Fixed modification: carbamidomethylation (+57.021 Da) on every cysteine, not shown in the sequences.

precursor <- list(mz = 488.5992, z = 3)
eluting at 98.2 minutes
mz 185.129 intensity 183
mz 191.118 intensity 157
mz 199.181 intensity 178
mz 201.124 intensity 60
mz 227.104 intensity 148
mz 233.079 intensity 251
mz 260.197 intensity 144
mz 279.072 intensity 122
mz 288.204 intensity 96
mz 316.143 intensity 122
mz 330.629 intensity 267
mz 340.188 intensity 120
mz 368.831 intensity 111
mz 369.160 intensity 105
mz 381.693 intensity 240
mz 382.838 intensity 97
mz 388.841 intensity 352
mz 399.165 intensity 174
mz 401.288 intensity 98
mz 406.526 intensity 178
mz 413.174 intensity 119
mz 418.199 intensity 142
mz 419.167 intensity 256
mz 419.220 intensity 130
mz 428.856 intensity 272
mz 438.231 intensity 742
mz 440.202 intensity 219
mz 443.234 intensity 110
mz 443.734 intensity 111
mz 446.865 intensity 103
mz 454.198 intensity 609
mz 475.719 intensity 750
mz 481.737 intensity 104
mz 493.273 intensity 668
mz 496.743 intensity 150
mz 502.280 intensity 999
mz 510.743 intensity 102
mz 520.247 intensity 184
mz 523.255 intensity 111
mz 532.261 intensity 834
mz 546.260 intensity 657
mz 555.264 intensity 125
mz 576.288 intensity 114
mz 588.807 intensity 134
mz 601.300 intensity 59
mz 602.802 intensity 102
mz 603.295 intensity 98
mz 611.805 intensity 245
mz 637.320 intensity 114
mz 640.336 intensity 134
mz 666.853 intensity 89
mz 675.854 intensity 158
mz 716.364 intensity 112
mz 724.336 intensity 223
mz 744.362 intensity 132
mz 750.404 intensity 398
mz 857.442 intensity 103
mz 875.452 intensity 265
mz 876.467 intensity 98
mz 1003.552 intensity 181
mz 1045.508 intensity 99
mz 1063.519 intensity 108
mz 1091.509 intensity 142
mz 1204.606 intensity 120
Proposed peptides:
- LAFEPGVIPELLK plus a calcium ion in place of two protons (+37.947 Da), site not determined 0.90
Neutral mass: 1462.776 Da
Interpreted peaks:
b2 185.129
y2 260.197
b4-H2O 443.234
y9-H2O(2+) 493.273
y9(2+) 502.280
y5 637.320
y11(2+) 640.336
y12-H2O(2+) 666.853
y12(2+) 675.854
y6 750.404
y9 1003.552
a10 1063.519
b10 1091.509

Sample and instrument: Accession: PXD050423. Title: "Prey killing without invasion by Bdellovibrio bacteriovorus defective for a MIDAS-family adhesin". Sample conditions: organism: Escherichia coli prey with Bdellovibrio bacteriovorus predator; strain: B. bacteriovorus HD100 Δbd0875 on E. coli S17-1; material: empty bdelloplasts enriched by Percoll gradient; genotype: predator deletion of bd0875 (MIDAS adhesin). The digestion used trypsin. Run on Q Exactive, fragmented with HCD.